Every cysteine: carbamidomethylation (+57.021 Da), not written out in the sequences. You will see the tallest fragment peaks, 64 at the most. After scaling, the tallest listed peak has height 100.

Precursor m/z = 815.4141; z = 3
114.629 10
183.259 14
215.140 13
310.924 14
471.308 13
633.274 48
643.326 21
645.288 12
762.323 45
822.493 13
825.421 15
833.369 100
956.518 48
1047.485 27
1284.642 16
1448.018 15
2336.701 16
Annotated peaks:
633.274 y5
762.323 y6
833.369 y7
1047.485 y9
643.326 b5
956.518 b8
1284.642 b11
825.421 b7-H2O
215.140 int. LT
Best match: [Acetyl]-MRDVVLSIVNDLTIAESNCPR
Chance of being right: 35%

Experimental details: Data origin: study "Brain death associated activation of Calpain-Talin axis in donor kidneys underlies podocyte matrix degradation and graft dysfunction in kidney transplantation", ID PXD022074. Biological source: Homo sapiens. Sample conditions: run type: fraction series; material: kidney cortex biopsy, pooled; fraction: gel slice 06. The enzyme used for digestion was trypsin. The spectra were recorded on Q Exactive HF.